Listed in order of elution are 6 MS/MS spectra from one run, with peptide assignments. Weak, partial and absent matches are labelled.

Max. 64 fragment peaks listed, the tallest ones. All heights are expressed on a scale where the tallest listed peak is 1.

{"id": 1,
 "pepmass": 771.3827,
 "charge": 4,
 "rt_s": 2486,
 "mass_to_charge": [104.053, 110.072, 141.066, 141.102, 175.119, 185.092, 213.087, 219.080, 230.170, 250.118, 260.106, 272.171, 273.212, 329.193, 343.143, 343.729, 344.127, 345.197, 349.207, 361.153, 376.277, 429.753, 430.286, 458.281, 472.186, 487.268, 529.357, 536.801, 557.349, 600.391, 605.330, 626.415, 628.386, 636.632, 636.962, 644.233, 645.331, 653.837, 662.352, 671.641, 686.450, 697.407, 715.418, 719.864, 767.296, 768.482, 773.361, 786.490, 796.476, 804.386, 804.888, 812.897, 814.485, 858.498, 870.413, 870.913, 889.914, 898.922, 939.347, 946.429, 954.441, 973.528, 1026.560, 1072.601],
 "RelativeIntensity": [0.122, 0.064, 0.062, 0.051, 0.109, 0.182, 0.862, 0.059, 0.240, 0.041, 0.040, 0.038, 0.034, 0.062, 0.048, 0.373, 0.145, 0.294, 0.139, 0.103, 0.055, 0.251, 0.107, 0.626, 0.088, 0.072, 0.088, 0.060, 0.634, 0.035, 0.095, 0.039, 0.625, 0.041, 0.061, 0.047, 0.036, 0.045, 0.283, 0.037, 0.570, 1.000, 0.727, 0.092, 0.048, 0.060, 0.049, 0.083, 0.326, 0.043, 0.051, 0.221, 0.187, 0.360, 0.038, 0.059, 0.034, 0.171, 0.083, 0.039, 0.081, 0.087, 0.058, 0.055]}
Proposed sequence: [TMT6plex]-DLVASVPDMQGDGEDNHVDGDK[TMT6plex]GPR isolated at M+1
Probability: 99%
Competing matches: n/a
Peaks accounted for: 104.053 = immonium M, 110.072 = immonium H, 175.119 = y1+, 185.092 = int. PD-CO, 213.087 = int. PD, 230.170 = cleaved tag, 260.106 = int. MQ, 272.171 = y2+, 329.193 = y3+, 343.729 = y4++, 344.127 = int. PDM, 345.197 = b1+, 429.753 = y6++, 430.286 = a2+, 458.281 = b2+, 472.186 = int. PDMQ, 487.268 = y7++, 529.357 = a3+, 536.801 = y8++, 557.349 = b3+, 600.391 = a4+, 605.330 = y9++, 628.386 = b4+, 644.233 = int. PDMQGD, 653.837 = y10-NH3++, 662.352 = y10++, 686.450 = y4+, 697.407 = b5-H2O+, 715.418 = b5+, 719.864 = y11++, 786.490 = a6+, 796.476 = b6-H2O+, 804.386 = y13-NH3++, 804.888 = y13-NH3++ M+1, 812.897 = y13++, 814.485 = b6+, 858.498 = y6+, 870.413 = y14++, 870.913 = y14++ M+1, 889.914 = y15-H2O++, 898.922 = y15++, 954.441 = y16-NH3++, 973.528 = y7+, 1026.560 = b8+, 1072.601 = y8+

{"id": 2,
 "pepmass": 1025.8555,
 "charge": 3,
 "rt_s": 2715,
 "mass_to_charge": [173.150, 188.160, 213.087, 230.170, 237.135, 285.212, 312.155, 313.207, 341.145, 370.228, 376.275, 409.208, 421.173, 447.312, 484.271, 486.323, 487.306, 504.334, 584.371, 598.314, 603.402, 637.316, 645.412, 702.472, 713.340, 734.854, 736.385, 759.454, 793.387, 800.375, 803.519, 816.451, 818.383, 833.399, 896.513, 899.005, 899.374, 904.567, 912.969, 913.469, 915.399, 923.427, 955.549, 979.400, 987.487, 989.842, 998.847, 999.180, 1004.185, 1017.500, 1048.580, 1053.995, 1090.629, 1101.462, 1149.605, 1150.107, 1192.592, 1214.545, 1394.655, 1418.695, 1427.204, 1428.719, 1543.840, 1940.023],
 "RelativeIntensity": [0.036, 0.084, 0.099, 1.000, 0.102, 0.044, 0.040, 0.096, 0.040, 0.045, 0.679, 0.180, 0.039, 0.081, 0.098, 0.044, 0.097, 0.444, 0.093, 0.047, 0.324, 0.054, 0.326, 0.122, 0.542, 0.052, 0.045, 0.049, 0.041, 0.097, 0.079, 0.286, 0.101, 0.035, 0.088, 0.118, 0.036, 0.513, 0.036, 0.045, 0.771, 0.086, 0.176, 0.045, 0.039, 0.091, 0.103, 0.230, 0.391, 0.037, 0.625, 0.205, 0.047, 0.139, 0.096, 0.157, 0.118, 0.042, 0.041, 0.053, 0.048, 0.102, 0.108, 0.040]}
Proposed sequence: [TMT6plex]-M[Oxidation]GNNDSN[Deamidated]GELPRPENLADTTVVQK[TMT6plex] isolated at M+1
Probability: 90%
Competing matches: n/a
Peaks accounted for: 230.170 = cleaved tag, 341.145 = int. PEN, 370.228 = b2-CH4SO+, 376.275 = y1+, 484.271 = b3-CH4SO+, 486.323 = y2-H2O+, 487.306 = y2-NH3+, 504.334 = y2+, 598.314 = b4-CH4SO+, 603.402 = y3+, 702.472 = y4+, 713.340 = b5-CH4SO+, 800.375 = b6-CH4SO+, 803.519 = y5+, 899.005 = y14++, 904.567 = y6+, 915.399 = b7-CH4SO+, 955.549 = y15++, 979.400 = b7+, 1004.185 = precursor-CH4SO+++, 1048.580 = y17++, 1090.629 = y8+, 1101.462 = b9-CH4SO+, 1149.605 = y19++, 1150.107 = y19++ M+1, 1214.545 = b10-CH4SO+, 1543.840 = y12+

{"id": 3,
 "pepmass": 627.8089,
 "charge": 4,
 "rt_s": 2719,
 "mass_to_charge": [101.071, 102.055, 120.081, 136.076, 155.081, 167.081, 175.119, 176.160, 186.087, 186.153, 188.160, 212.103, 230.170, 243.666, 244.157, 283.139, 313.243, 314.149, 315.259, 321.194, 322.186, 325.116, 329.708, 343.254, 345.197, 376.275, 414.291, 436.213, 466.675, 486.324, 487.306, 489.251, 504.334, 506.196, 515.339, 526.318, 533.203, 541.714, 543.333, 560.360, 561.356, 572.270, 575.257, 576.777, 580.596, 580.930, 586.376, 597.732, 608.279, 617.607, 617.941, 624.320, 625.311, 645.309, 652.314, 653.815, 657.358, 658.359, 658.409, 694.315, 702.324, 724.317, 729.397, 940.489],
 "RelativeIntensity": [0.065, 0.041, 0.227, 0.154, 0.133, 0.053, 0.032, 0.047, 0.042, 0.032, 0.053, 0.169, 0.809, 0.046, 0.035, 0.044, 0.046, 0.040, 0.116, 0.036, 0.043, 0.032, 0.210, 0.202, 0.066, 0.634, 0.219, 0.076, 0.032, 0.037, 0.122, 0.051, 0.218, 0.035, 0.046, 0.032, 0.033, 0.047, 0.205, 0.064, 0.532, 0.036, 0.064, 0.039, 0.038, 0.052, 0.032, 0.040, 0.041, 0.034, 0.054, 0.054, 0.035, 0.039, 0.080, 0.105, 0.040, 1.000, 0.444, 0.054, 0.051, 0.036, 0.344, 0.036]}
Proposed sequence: [TMT6plex]-LAEDAPNFDGPAAEGQPGQK[TMT6plex] plus a potassium ion in place of a proton (+37.956 Da), site not determined
Probability: 90%
Competing matches: n/a
Peaks accounted for: 101.071 = immonium Q, 102.055 = immonium E, 120.081 = immonium F, 155.081 = int. GP, 186.087 = int. GQ, 212.103 = int. PN, 230.170 = cleaved tag, 244.157 = y2-NH3++, 283.139 = int. APN, 315.259 = a1+, 321.194 = y4-NH3++, 329.708 = y4++, 343.254 = b1+, 376.275 = y1+, 414.291 = b2+, 486.324 = y2-H2O+, 487.306 = y2-NH3+, 504.334 = y2+, 515.339 = a3+, 543.333 = b3+, 561.356 = y3+, 625.311 = y10++, 645.309 = y11-NH3++, 653.815 = y11++, 658.359 = b4+, 658.409 = y4+, 702.324 = y12-H2O++, 729.397 = b5+, 940.489 = b7+

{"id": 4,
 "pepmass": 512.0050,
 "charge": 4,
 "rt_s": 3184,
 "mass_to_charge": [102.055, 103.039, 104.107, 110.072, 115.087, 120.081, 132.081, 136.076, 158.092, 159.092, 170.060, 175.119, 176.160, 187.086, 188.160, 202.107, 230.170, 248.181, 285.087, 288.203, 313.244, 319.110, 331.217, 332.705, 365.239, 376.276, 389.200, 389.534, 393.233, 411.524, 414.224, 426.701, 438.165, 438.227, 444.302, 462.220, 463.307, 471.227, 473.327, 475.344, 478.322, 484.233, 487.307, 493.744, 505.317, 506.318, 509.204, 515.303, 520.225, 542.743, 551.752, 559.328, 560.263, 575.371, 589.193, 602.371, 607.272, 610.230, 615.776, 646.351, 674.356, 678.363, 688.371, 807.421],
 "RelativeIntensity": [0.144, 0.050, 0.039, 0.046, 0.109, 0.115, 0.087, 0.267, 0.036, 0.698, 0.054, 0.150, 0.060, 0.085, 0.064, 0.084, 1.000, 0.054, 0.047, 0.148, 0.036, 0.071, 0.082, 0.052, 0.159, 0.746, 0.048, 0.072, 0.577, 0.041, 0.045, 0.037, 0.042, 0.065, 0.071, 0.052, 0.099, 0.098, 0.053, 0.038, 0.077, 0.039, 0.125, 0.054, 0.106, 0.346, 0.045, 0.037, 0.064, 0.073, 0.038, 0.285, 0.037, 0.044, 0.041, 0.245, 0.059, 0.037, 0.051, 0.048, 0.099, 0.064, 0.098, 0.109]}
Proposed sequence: [TMT6plex]-YLWDASVEPDPEK[TMT6plex], carrying a calcium ion in place of two protons (+37.947 Da) at an undetermined site
Probability: 90%
Competing matches: n/a
Peaks accounted for: 102.055 = immonium E, 136.076 = immonium Y, 159.092 = immonium W, 230.170 = cleaved tag, 365.239 = a1+, 376.276 = y1+, 393.233 = b1+, 426.701 = y5++, 478.322 = a2+, 487.307 = y2-H2O+, 505.317 = y2+, 506.318 = b2+, 602.371 = y3+, 807.421 = b4+

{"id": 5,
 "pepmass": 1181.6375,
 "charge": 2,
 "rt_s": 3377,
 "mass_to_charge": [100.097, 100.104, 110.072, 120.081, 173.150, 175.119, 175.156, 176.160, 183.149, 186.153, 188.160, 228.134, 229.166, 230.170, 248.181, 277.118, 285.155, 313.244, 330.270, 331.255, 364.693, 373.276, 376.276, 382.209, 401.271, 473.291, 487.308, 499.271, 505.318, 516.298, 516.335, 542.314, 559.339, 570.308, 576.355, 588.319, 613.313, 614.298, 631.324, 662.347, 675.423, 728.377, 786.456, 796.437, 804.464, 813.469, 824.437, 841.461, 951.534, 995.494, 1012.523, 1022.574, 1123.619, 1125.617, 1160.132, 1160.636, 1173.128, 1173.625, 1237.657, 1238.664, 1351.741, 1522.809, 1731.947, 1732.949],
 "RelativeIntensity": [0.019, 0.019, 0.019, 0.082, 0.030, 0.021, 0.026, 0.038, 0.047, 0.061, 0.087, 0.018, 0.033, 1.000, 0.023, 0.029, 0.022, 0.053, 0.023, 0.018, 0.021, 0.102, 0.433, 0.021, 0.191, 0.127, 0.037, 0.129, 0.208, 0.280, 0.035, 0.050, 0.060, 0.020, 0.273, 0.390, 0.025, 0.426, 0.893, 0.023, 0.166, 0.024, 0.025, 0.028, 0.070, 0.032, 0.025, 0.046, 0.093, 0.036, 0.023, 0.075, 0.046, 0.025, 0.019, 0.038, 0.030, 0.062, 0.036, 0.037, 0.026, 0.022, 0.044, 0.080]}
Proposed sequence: [TMT6plex]-KDDPVTNLNNAFEVAEK[TMT6plex]
Probability: 75%
Competing matches: K[TMT6plex]DDPVTNLNNAFEVAEK[TMT6plex] 25%
Localization is not certain.
Peaks accounted for (best match): 120.081 = immonium F, 230.170 = cleaved tag, 330.270 = a1+, 376.276 = y1+, 473.291 = b2+, 487.308 = y2-H2O+, 505.318 = y2+, 570.308 = b3-H2O+, 576.355 = y3+, 588.319 = b3+, 662.347 = b10-NH3++, 675.423 = y4+, 786.456 = y5-H2O+, 804.464 = y5+, 951.534 = y6+, 1022.574 = y7+, 1173.128 = precursor-NH3++, 1173.625 = precursor-NH3++ M+1

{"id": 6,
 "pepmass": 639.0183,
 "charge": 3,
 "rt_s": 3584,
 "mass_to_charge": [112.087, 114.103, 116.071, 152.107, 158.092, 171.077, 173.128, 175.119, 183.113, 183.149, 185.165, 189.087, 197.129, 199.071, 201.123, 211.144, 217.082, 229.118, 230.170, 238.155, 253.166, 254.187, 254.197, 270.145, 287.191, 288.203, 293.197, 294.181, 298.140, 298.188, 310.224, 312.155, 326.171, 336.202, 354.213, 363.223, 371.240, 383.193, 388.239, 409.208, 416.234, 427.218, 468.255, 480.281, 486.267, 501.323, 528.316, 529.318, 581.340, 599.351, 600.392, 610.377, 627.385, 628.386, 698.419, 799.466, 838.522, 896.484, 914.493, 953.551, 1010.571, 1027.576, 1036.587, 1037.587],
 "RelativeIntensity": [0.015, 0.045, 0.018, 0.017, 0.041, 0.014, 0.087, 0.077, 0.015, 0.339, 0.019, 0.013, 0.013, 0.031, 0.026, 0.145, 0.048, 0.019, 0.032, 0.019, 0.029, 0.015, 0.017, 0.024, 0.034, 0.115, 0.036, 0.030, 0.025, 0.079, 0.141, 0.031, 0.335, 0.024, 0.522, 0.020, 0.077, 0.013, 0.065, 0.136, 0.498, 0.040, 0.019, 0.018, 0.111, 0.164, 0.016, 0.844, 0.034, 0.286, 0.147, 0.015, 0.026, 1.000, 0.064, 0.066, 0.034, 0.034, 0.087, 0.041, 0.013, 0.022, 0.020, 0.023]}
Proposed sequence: [TMT6plex]-GELVPLDTVLDMLRD
Probability: 60%
Competing matches: n/a
Peaks accounted for: 112.087 = immonium R-NH3, 173.128 = int. TV-CO, 183.113 = int. TV-H2O, 183.149 = int. PL-CO, 189.087 = int. DT-CO, 197.129 = int. VP, 199.071 = int. DT-H2O, 201.123 = int. TV, 211.144 = int. PL, 217.082 = int. DT, 229.118 = int. LD, 230.170 = cleaved tag, 287.191 = b1+, 326.171 = int. PLD, 388.239 = a2+, 416.234 = b2+, 427.218 = int. PLDT, 501.323 = a3+, 529.318 = b3+, 600.392 = a4+, 610.377 = b4-H2O+, 628.386 = b4+, 838.522 = b6+, 953.551 = b7+, 1036.587 = b8-H2O+, 1037.587 = b8-H2O+ M+1

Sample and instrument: The analysed material came from Mus musculus. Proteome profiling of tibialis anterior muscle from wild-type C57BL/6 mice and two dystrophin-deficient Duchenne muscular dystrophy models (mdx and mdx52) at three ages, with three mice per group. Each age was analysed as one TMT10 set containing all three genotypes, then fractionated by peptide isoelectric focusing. Conditions of this sample: strain: C57BL/6 background; material: tibialis anterior muscle; health: mixed: healthy and Duchenne muscular dystrophy models; time: 16 weeks of age; multiplexed genotypes: wild type, mdx, mdx52 (3 mice each); fraction: IEF fraction 12. Proteins were subjected to digestion with trypsin. Recorded with HCD fragmentation (instrument: Q Exactive).